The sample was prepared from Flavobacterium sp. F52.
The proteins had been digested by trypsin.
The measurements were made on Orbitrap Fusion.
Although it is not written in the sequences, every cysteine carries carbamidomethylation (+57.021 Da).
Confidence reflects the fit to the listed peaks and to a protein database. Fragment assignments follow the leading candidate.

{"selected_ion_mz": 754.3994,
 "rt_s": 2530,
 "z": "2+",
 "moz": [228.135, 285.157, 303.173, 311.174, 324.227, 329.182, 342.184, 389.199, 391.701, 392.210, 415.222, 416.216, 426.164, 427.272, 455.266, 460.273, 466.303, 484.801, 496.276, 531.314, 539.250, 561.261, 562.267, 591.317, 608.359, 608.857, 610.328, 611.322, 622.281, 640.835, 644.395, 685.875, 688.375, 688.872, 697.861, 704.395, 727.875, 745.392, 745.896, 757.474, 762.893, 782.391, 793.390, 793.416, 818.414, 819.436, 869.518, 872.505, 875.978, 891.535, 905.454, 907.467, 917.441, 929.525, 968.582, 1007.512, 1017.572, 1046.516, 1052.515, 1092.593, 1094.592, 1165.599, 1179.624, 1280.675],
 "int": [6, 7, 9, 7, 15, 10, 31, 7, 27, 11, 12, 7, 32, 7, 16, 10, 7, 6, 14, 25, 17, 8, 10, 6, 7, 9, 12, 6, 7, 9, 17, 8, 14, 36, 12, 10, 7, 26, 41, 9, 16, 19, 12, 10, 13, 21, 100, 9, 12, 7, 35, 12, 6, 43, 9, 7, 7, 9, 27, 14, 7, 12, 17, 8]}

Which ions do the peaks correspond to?
460.273: y4
531.314: y5
644.395: y6
757.474: y7
872.505: y8
929.525: y9
1092.593: y10
1179.624: y11
1280.675: y12
640.835: y12++
697.861: y13++
228.135: b2
329.182: b3
416.216: b4
311.174: b3-H2O
561.261: b5-H2O
745.392: p-H2O++
745.896: p-NH3++

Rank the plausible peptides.
INTSYGDILAELAK
Conf.: 99%
Runners-up: none close
Further peaks fit a co-eluting peptide: MPLLFSDGMVLQR/2 at m/z 753.90, with b3 342.184, b4 455.266, y7 818.414, y8 905.454, y9 1052.515, y10 1165.599